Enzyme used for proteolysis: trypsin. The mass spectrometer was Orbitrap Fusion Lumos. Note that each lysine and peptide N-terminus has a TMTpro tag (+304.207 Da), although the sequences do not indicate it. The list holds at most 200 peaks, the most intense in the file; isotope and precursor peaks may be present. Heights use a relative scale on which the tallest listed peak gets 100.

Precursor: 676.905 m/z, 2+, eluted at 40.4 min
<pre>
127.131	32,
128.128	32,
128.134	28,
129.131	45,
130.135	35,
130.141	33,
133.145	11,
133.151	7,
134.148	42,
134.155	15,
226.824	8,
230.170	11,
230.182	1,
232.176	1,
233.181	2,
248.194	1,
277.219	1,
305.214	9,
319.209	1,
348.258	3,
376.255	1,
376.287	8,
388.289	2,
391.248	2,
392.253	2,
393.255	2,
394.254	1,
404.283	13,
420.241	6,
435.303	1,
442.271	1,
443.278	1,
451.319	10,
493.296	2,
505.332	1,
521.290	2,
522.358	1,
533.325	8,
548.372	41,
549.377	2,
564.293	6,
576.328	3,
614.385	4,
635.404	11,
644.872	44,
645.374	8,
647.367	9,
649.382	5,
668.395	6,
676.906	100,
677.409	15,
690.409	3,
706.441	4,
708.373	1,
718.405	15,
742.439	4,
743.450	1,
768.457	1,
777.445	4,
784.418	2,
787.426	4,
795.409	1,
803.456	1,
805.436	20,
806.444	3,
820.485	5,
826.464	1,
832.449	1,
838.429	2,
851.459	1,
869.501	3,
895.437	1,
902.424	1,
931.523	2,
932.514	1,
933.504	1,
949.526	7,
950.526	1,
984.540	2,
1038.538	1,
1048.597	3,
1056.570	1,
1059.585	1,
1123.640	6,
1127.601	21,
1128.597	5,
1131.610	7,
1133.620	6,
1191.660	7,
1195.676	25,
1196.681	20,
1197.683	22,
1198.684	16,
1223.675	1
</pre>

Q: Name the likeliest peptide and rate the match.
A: VENASPK
Estimated confidence: 99%

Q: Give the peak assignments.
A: 676.906 (prec++), 129.131 (reporter ion), 134.148 (reporter ion), 548.372 (y(2)), 130.135 (reporter ion), 130.141 (reporter ion), 128.128 (reporter ion), 127.131 (reporter ion), 128.134 (reporter ion), 805.436 (b(5)), 677.409 (prec++ 13C), 718.405 (b(4)), 134.155 (reporter ion), 404.283 (b(1)), 635.404 (y(3)), 133.145 (reporter ion), 451.319 (y(1)), 647.367 (b(3)), 305.214 (intact tag), 533.325 (b(2)), 376.287 (a(1)), 949.526 (y(6)), 133.151 (reporter ion), 668.395 (prec-NH3++), 820.485 (y(5)), 706.441 (y(4)), 777.445 (a(5)), 787.426 (b(5)-H2O), 690.409 (a(4)), 806.444 (b(5) 13C), 931.523 (y(6)-H2O), 549.377 (y(2) 13C), 505.332 (a(2)), 950.526 (y(6) 13C), 803.456 (y(5)-NH3)

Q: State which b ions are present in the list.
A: b1, b2, b3, b4 and b5.

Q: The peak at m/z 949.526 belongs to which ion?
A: The signal at m/z 949.526 corresponds to y(6), namely the last 6 residues (ENASPK), charge 1+.

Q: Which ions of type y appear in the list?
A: y1, y2, y3, y4, y5 and y6.